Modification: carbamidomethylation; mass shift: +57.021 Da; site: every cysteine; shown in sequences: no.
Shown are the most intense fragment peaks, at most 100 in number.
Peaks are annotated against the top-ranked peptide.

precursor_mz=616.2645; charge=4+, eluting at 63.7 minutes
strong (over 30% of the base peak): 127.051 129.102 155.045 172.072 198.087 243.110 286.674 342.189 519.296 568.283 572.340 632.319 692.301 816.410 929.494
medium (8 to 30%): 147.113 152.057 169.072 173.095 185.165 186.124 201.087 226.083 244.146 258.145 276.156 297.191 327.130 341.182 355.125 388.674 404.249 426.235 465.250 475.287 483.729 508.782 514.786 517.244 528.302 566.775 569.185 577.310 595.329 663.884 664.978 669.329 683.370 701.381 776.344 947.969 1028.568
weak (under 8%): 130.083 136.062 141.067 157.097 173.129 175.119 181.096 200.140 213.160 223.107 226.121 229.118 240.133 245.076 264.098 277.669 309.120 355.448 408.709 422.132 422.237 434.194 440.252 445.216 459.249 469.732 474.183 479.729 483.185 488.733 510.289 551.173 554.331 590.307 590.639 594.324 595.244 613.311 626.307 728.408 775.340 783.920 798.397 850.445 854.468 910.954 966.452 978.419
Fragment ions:
147.113 → y1 +K
276.156 → y2 +E
404.249 → y3 +K
475.287 → y4 +A
572.340 → y5 +P
286.674 → y5^2
701.381 → y6 +E
816.410 → y7 +D
408.709 → y7^2
929.494 → y8 +I
465.250 → y8^2
1028.568 → y9 +V
514.786 → y9^2
663.884 → y12^2 +GKL
728.408 → y13^2 +E
850.445 → y15^2 +DE
172.072 → b2 +GN
243.110 → b3 +A
129.102 → y1-18
258.145 → y2-18
554.331 → y5-18
277.669 → y5-18^2
683.370 → y6-18
342.189 → y6-18^2
798.397 → y7-18
783.920 → y14-18^2
155.045 → b2-17
226.083 → b3-17
355.125 → b4-17
185.165 → LV-28 internal
186.124 → GK internal
200.140 → AK internal
201.087 → AE internal
213.160 → LV internal
229.118 → ID internal
245.076 → DE internal
297.191 → PAK internal
426.235 → EPAK internal
Putative peptide: GNAEGS[Phospho]S[Phospho]DEEGKLVIDEPAKEK (0.99)
Modified residues: phosphorylation on S6 and phosphorylation on S7
Theoretical neutral mass: 2461.0299 Da
Precursor error: -0.4 ppm
Bond coverage: 14 of 21
Source protein: Hepatoma-derived growth factor (HDGF, P51858)
Species: Homo sapiens
Measured neutral mass: 2461.029 Da
Residues the ladder does not order: G1-N2, E4-S7, D8-E9, G11-L13

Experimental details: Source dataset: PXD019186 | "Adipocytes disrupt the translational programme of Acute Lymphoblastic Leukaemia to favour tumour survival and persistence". The sample analysed here came from Homo sapiens. Sample details: strain: Nalm-6; material: leukaemia cells isolated from co-culture; health: acute lymphoblastic leukaemia; medium: RPMI 1640 with 10% FBS; extract: phosphopeptides (TiO2 enrichment). Proteins were digested with trypsin. MS used: Q Exactive.